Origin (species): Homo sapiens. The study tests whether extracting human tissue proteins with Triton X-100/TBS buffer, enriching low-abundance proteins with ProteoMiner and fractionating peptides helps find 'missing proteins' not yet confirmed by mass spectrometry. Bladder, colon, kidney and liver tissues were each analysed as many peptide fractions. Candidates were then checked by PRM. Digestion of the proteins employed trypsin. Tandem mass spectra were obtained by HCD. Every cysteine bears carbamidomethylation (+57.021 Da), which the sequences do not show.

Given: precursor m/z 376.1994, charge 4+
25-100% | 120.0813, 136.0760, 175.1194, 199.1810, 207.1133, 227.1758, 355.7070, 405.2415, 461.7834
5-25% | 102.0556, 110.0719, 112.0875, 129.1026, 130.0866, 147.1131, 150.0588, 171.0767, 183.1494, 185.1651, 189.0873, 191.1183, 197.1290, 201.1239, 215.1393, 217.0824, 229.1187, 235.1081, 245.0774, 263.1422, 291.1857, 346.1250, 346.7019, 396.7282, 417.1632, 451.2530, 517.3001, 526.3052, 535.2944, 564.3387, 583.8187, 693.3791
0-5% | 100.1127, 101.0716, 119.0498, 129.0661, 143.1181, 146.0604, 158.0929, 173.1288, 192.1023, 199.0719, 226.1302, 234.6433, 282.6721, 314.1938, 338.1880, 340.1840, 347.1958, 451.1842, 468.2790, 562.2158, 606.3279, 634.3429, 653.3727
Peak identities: 175.12 y1 | 468.28 y3 | 234.64 y3^2 | 291.19 y4^2 | 355.71 y5^2 | 405.24 y6^2 | 461.78 y7^2 | 526.31 y8^2 | 583.82 y9^2 | 634.34 y10^2 | 235.11 b2 | 451.18 b4 | 158.09 y1-NH3 | 314.19 y2-NH3 | 451.25 y3-NH3 | 226.13 y3-NH3^2 | 564.34 y4-NH3 | 282.67 y4-NH3^2 | 693.38 y5-NH3 | 346.70 y5-H2O^2 | 347.20 y5-NH3^2 | 396.73 y6-NH3^2 | 517.30 y8-H2O^2 | 562.22 b5-H2O | 207.11 a2 | 189.09 internal-TD-CO | 199.07 internal-TD-H2O | 201.12 internal-VE-CO | 217.08 internal-TD | 229.12 internal-VE | 245.08 internal-DE | 346.13 internal-TDE | 102.06 immonium E | 110.07 immonium H | 112.09 immonium R-NH3 | 136.08 immonium Y
Interpretation: AYTDELVELHRR (confidence 99%)
Elemental formula: C65H104N20O21; Monoisotopic mass: 1500.7685 Da; Backbone bonds with an ion: 9 of 11; Measured neutral mass: 1500.768 Da; Residues the ladder does not order: A1-Y2, H10-R11